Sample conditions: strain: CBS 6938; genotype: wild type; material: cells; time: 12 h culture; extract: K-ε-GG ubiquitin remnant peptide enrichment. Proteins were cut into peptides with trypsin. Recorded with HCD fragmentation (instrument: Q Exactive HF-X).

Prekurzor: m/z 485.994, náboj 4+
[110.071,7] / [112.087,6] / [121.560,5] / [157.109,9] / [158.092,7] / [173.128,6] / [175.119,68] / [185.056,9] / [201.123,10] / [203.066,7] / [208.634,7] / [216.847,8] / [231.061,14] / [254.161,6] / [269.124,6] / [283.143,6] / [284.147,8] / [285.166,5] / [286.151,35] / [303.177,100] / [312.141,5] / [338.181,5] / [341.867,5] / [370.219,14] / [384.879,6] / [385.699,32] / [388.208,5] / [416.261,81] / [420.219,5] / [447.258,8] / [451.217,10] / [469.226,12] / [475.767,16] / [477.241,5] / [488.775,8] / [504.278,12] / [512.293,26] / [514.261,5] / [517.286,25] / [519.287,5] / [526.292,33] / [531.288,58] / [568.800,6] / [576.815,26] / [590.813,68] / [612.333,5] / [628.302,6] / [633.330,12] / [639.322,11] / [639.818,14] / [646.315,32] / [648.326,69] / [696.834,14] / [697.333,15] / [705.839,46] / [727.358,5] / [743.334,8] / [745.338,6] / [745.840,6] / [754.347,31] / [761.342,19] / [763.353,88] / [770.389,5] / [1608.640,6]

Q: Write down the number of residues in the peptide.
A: Number of residues: 16.

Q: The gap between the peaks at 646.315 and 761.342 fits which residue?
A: Here the gap is 115.027, a match for aspartate (D) with its residue mass of 115.027.

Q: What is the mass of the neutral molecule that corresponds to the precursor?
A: (m/z − 1.00728) × 4 = 1939.947 Da.

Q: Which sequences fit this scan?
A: RPSK[GG]RPGGTEDDDLQR
Confidence: 0.99

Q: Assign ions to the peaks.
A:
303.177  y2
763.353  b13(2+)
416.261  y3
648.326  b11(2+)
175.119  y1
590.813  b10(2+)
531.288  y4
705.839  b12(2+)
286.151  y2-NH3
526.292  b9(2+)
646.315  y5
754.347  b13-H2O(2+)
517.286  b9-H2O(2+)
761.342  y6
475.767  b8(2+)
697.333  b12-H2O(2+) M+1
370.219  b5(2+)
696.834  b12-H2O(2+)
231.061  internal DD
639.818  b11-NH3(2+)
639.322  b11-H2O(2+)
157.109  y1-H2O
743.334  y6-H2O
447.258  b7(2+)
208.634  y3(2+)
203.066  internal DD-CO
158.092  y1-NH3
628.302  y5-H2O
254.161  b2
112.087  immonium R-NH3
285.166  y2-H2O
514.261  y4-NH3

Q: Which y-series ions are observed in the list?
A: y1, y2, y3, y4, y5 and y6.

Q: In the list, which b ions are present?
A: b2, b5, b7, b8, b9, b10, b11, b12 and b13.